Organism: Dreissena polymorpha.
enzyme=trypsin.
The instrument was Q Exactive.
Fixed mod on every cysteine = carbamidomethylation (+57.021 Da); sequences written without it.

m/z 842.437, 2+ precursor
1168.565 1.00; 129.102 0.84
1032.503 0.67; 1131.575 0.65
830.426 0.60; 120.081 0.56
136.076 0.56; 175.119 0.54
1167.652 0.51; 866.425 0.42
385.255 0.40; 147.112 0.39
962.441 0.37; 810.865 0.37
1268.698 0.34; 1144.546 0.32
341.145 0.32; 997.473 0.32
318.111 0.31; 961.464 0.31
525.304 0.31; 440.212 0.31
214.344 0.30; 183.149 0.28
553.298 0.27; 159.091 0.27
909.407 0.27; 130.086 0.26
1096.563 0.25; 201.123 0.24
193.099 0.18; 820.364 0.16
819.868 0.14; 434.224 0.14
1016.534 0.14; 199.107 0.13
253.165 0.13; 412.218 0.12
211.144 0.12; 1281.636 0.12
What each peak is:
129.102: y1-H2O
130.086: y1-NH3
147.112: y1
183.149: a2
211.144: b2
341.145: internal PEN
434.224: y4
440.212: internal PENV
525.304: a5
553.298: b5
830.426: y8
961.464: y9
1032.503: y10
1131.575: y11
Proposed peptide: LPENVVAMPDLAEASK, 0.90
Elemental formula: C73H122N18O25S
Calculated monoisotopic mass: 1682.8549 Da
Explained intensity: 39%
Bonds covered: 7 of 15
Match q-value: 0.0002
Protein: Glycerol-3-phosphate dehydrogenase [NAD(+)] (DPMN_078870, A0A9D3YR99)
Position in protein: 70-85
Species: Dreissena polymorpha
Residues the ladder does not order: L1-P2, E3-V5, P9-A12, E13-S15